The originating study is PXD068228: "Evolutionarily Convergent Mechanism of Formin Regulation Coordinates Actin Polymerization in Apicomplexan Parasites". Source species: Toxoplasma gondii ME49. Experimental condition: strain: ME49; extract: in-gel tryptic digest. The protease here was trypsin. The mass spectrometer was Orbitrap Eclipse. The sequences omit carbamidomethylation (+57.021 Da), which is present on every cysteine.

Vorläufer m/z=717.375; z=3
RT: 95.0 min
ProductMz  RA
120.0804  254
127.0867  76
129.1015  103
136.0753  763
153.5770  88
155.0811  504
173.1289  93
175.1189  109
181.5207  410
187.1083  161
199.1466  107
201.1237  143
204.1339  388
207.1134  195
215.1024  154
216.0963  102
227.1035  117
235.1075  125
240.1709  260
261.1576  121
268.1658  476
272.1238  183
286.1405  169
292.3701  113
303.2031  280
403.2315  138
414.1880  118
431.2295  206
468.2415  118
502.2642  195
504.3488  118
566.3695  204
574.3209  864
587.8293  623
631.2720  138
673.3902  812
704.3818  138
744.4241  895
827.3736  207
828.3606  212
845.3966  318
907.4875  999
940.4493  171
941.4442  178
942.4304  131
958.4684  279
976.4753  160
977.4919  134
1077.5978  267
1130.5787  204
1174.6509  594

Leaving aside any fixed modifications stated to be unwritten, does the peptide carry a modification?
No, there is none to report.

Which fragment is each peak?
mz,ion
204.1339,y2+ +GK
303.2031,y3+ +V
574.3209,y6+ +GDV
673.3902,y7+ +V
744.4241,y8+ +A
907.4875,y9+ +Y
1077.5978,y11+ +GI
1174.6509,y12+ +P
587.8293,y12++
215.1024,b2+ +VD
286.1405,b3+ +A
976.4753,b9+
129.1015,y1-H2O+
958.4684,b9-H2O+
187.1083,a2+
127.0867,internal-PG-CO
155.0811,internal-PG
173.1289,internal-SI-CO
199.1466,internal-VV
201.1237,internal-SI
207.1134,internal-YA-CO
216.0963,internal-NT
235.1075,internal-YA
268.1658,internal-IPG
272.1238,internal-VGD
431.2295,internal-PGIY
502.2642,internal-PGIYA
120.0804,F immonium
136.0753,Y immonium

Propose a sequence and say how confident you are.
VDAFQNTSIPGIYAVGDVVGK
Est. probability: 99%

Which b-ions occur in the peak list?
b2, b3 and b9.

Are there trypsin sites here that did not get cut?
No missed sites.

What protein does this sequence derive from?
NADPH-glutathione reductase (TGME49_219130, S8G8P1), residues 444 to 464.

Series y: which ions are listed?
y2, y3, y6, y7, y8, y9, y11 and y12.